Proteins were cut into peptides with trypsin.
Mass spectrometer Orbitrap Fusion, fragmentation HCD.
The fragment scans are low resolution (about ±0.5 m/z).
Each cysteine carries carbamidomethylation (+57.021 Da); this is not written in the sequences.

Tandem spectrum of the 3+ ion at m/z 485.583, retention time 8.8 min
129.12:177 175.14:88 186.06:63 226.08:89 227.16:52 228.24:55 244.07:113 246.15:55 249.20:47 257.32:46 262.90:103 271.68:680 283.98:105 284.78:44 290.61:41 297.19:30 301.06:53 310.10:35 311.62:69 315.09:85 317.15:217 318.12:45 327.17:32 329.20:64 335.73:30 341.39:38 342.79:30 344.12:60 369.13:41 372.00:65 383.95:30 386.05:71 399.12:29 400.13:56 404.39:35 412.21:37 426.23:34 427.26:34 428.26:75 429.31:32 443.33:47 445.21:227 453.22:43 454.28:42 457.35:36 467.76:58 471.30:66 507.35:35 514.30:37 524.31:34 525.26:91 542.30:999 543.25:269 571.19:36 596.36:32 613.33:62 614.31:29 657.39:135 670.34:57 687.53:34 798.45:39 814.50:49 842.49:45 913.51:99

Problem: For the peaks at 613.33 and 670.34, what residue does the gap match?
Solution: The residue mass of glycine (G) is 57.02, which matches the gap of 57.01.

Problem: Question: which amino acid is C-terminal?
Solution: It is arginine (R).

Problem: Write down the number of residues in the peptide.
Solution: 14 residues.

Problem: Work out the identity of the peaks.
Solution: y(1) +R 175.14 | y(2) +A 246.15 | y(3) +A 317.15 | y(4) +Q 445.21 | y(6) +DP 657.39 | y(8) +GQ 842.49 | b(4) 471.30 | b(6) +AA 613.33 | b(7) +G 670.34 | b(7)^2 335.73 | b(8) +Q 798.45 | y(4)-H2O 427.26 | y(4)-NH3 428.26 | b(4)-H2O 453.22 | b(5)^2 or y(5)^2 271.68 | b(5)-NH3 or y(5)-NH3 525.26 | y(5) or b(5) 542.30 | y(9) or b(9) 913.51

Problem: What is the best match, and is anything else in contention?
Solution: VKDQAAGQDPQAAR [very strong]